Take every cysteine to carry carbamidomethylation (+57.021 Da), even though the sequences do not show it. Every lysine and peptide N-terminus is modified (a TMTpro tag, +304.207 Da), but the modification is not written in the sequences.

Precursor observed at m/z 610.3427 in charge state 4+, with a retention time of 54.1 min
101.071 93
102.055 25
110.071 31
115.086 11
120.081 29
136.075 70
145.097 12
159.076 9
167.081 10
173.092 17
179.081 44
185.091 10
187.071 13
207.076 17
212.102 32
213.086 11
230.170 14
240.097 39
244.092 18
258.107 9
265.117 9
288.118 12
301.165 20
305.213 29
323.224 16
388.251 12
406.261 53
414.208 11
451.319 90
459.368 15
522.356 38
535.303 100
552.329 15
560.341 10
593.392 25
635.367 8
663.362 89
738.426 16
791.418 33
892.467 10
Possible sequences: {"TEQQTADQLLARADAAK": 0.99}
Formula: C91[13C]14H178N26[15N]4O35 | Calculated monoisotopic mass: 2437.3422 Da | Precursor error: -0.2 ppm | Explained intensity: 67% | Bond coverage: 10 of 16 | Protein: Laminin subunit gamma-1 (LAMC1, P11047) | Taxon: Homo sapiens | Measured neutral mass: 2437.342 Da | Stretches of unproven order: D7-L9, L10-D14
Annotation: 101.071 (Q immonium); 102.055 (E immonium); 145.097 (internal TA-CO); 159.076 (internal AD-CO); 173.092 (internal TA); 187.071 (internal AD); 240.097 (internal EQ-H2O); 244.092 (internal DQ); 258.107 (internal EQ); 288.118 (internal TAD); 305.213 (tag ion); 406.261 (b1+); 414.208 (internal ARAD); 451.319 (y1+); 522.356 (y2+); 535.303 (b2+); 560.341 (y8++); 593.392 (y3+); 663.362 (b3+); 738.426 (y11++); 791.418 (b4+); 892.467 (b5+)

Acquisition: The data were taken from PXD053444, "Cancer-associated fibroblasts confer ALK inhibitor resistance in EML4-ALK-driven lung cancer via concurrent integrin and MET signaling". Sample: Homo sapiens. Experimental condition: run type: fraction series; extract: whole proteome (no phospho-enrichment); tmt channels: vehicle (DMSO) or ALK inhibitor (AL1), monoculture or coculture with fibroblasts, 4 replicates each; fraction: 11. The proteins had been digested by trypsin. Acquisition: HCD on Q Exactive.